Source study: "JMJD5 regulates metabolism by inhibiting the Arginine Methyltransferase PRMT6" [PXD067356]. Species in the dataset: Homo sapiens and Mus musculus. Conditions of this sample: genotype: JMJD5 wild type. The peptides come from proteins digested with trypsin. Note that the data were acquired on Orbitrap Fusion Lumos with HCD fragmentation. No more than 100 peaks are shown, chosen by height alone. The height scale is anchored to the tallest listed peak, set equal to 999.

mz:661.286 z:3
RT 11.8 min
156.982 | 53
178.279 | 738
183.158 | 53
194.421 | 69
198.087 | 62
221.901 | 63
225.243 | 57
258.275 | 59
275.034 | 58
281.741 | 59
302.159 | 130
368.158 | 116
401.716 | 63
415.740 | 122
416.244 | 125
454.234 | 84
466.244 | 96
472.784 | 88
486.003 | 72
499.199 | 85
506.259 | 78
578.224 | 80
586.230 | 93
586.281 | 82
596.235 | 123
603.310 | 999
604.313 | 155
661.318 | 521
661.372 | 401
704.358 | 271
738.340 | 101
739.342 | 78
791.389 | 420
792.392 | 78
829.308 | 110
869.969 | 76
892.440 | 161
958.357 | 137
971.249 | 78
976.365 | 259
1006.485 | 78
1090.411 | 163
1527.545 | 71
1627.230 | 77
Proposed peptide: TEHMSSSSENTSTPSSNAK, 99%
Elemental formula: C76H124N24O36S; Share of listed intensity explained: 51%; Backbone bonds with an ion: 9 of 18; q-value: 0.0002; Source protein: Adenomatous polyposis coli protein (APC, P25054); Stretches of unproven order: T1-H3, S6-E9, S15-K19
Annotated peaks:
506.26	y(5)
603.31	y(6)
302.16	y(6) 2+
704.36	y(7)
791.39	y(8)
892.44	y(9)
1006.49	y(10)
368.16	b(3)
499.20	b(4)
586.23	b(5)
976.37	b(9)
1090.41	b(10)
596.24	b(11) 2+
586.28	y(6)-NH3
829.31	b(8)-H2O
958.36	b(9)-H2O
604.31	y(6) M+1
792.39	y(8) M+1